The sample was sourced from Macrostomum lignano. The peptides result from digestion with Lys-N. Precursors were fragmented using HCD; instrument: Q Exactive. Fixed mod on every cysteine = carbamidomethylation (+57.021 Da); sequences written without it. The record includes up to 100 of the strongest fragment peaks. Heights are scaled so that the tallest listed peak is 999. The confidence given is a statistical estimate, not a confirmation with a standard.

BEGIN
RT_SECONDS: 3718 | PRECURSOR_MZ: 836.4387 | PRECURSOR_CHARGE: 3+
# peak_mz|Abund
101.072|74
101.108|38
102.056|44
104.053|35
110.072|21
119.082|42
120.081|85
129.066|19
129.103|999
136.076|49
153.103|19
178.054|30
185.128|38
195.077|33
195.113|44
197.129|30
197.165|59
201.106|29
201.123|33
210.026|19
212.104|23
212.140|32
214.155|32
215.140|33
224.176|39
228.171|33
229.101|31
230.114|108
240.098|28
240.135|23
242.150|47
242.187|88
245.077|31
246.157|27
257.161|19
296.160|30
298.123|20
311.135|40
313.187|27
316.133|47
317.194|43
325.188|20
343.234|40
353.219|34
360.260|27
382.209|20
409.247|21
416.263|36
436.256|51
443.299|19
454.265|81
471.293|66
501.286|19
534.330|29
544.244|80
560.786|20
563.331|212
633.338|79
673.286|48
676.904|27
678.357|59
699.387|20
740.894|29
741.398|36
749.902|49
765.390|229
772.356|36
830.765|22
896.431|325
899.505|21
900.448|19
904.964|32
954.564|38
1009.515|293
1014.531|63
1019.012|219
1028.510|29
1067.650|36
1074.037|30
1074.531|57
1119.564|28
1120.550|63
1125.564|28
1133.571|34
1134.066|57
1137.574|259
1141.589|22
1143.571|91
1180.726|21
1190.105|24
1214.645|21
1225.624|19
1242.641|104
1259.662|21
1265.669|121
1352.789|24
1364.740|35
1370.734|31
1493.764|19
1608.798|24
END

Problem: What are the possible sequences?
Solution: KLTQPMSLDEVKQLMSDFVARA
Reliability: 0.99
Other candidates: -

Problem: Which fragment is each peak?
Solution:
101.072 immonium Q
101.108 a1
102.056 immonium E
104.053 immonium M
120.081 immonium F
197.129 internal LT-H2O
201.106 internal PM-CO
201.123 internal SL
212.104 internal TQ-H2O
214.155 internal QL-CO
215.140 internal LT
224.176 b2-H2O
228.171 internal VK
229.101 internal PM
230.114 internal TQ
242.150 internal QL
242.187 b2
245.077 internal DE
246.157 y2
257.161 internal KQ
298.123 internal PMS-H2O
316.133 internal PMS
317.194 y3
343.234 b3
416.263 y4
443.299 a4
454.265 b4-NH3
471.293 b4
501.286 internal KQLM
544.244 internal PMSLD
563.331 y5
633.338 y11++
673.286 internal PMSLDE
678.357 y6
699.387 b6
740.894 b13-H2O++
741.398 b13-H2O++ isotope
749.902 b13++
765.390 y7
830.765 precursor-NH3+++
896.431 y8
899.505 b8
904.964 y16++
1009.515 y9
1014.531 b9
1019.012 y18++
1074.037 y19-H2O++
1074.531 y19-NH3++
1119.564 y10-H2O
1120.550 y10-NH3
1125.564 b10-H2O
1133.571 y20++
1134.066 y20++ isotope
1137.574 y10
1143.571 b10
1190.105 y21++
1214.645 a11
1225.624 b11-NH3
1242.641 b11
1265.669 y11
1364.740 y12
1370.734 b12
1608.798 y14

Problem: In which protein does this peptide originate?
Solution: carbonyl reductase (NADPH) (A0A1I8HMV1), residues 159 to 180 (not unique: other genes encoding it, 7).